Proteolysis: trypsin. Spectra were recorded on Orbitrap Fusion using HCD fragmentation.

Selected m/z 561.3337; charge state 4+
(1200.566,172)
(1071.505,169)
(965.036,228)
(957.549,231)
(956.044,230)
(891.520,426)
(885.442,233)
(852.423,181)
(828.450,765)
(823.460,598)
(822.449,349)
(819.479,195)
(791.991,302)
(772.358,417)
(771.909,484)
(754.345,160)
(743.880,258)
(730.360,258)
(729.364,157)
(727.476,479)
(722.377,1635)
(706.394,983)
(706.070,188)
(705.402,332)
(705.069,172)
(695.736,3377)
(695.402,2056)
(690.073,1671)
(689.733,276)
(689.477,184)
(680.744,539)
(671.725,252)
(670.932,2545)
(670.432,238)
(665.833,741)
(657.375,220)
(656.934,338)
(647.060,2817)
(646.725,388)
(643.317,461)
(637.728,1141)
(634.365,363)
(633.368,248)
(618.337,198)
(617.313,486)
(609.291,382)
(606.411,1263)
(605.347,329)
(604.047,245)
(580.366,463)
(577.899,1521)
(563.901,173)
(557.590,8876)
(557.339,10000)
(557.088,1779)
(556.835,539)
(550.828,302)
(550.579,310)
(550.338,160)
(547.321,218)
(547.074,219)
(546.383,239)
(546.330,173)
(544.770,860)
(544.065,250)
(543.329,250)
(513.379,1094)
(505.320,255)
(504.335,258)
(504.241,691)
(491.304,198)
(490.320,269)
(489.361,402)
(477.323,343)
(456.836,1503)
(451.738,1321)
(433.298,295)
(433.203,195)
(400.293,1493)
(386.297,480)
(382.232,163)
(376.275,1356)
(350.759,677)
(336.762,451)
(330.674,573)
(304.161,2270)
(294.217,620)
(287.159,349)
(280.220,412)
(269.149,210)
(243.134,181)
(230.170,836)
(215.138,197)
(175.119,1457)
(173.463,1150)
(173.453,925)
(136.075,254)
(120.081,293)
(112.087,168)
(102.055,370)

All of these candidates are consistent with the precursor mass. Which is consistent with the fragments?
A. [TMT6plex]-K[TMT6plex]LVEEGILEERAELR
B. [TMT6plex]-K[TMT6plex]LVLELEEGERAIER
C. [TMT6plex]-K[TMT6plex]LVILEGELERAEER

The answer is C. Tally of matched b and y ions: 10 for A, 14 for B and 26 for C.

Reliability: almost certain
Peak identities: imm E (102.055), imm R-NH3 (112.087), y1 (175.119), internal-LE-CO (215.138), intact tag (230.170), internal-LE (243.134), b1(2+) (294.217), y2 (304.161), y5(2+) (330.674), b2(2+) (350.759), b3(2+) (400.293), y3 (433.203), y7(2+) (451.738), b4(2+) (456.836), y4 (504.241), b5(2+) (513.379), y9(2+) (544.770), p-H2O(4+) (556.835), b6(2+) (577.899), b11(3+) (580.366), b12(3+) (604.047), b7(2+) (606.411), y10(2+) (609.291), y5-NH3 (643.317), b13(3+) (647.060), y11(2+) (665.833), b8(2+) (670.932), b14(3+) (690.073), y12(2+) (722.377), b9(2+) (727.476), y13(2+) (771.909), y6-NH3 (772.358), b10(2+) (791.991), y14(2+) (828.450), y7-NH3 (885.442), y9-NH3 (1071.505)